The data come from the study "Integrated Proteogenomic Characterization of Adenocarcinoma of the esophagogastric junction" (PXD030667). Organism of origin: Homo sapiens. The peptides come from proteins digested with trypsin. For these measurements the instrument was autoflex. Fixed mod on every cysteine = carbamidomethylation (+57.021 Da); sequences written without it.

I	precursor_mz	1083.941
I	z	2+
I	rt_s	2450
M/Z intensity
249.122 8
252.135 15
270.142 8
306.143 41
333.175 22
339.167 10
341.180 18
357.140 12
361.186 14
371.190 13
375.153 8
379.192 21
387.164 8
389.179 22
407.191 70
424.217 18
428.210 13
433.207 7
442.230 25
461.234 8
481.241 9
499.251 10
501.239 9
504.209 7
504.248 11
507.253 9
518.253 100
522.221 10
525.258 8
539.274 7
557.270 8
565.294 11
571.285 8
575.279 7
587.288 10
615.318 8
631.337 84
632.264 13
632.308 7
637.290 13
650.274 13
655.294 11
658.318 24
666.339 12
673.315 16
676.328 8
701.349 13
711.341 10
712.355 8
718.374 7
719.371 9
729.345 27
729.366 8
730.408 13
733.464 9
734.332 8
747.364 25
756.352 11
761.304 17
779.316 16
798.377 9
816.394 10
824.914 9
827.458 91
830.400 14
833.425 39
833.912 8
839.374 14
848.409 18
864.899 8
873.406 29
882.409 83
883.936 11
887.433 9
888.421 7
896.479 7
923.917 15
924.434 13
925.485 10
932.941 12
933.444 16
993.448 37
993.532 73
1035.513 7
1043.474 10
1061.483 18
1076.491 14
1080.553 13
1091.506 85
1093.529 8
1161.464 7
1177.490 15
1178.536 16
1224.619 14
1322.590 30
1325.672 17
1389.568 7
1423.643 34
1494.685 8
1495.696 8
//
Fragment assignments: 565.29 [y5], 666.34 [y6], 993.45 [y9], 375.15 [b4], 522.22 [b5], 650.27 [b6], 779.32 [b7], 1177.49 [y11-98], 357.14 [b4-18], 504.21 [b5-18], 632.26 [b6-18], 761.30 [b7-18]
Matches:
- SASEFQELDS(ph)PDDTM(ox)GTIK	0.90
Theoretical neutral mass: 2165.8712 Da
Share of listed intensity explained: 9%
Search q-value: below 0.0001
From protein: Mitogen-activated protein kinase kinase kinase kinase 2 (MAP4K2, Q12851)
Neutral mass: 2165.867 Da
Order not fixed by the main ion series: S1-E4, L8-S10, P11-D13, M15-K19